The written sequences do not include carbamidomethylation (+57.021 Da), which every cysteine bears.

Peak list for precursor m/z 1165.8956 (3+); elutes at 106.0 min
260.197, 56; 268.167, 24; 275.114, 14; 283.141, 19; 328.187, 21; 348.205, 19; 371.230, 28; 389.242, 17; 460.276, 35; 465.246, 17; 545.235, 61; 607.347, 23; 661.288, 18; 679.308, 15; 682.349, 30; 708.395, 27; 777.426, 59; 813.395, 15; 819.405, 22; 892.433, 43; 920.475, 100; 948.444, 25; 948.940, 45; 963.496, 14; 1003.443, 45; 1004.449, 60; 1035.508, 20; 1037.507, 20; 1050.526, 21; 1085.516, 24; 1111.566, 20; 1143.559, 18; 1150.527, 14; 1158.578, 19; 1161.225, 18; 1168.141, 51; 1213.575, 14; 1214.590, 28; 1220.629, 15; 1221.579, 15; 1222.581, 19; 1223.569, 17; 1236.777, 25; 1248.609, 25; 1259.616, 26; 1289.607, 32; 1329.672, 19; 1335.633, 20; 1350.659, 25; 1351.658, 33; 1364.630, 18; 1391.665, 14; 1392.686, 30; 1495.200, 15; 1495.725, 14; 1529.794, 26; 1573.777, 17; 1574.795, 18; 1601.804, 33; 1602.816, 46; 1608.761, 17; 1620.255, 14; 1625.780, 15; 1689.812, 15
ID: ANGGPLGEGLDPLHPGGAFDPLGLADDPDTFAELK plus a sodium ion in place of a proton (+21.982 Da), site not determined
Posterior probability: 40%
Could also be: none
Fragment annotation: 260.197 is y2, 268.167 is int GPL, 283.141 is int PGGA, 348.205 is int PLH, 371.230 is y3-H2O, 389.242 is y3, 460.276 is y4, 545.235 is int PGGAFD, 607.347 is y5, 661.288 is int PDTFAE, 679.308 is b8-NH3, 708.395 is y6, 920.475 is y8, 1003.443 is b11, 1035.508 is y9, 1150.527 is y10, 1213.575 is b13, 1221.579 is y11, 1222.581 is b26-NH3(2+), 1350.659 is b14, 1351.658 is b14 M+1, 1391.665 is y13, 1601.804 is y15, 1602.816 is y15 M+1

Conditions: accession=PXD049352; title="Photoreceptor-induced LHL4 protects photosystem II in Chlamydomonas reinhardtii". Species of origin: Chlamydomonas reinhardtii. Proteolysis: trypsin. Spectra were acquired on Orbitrap Exploris 480.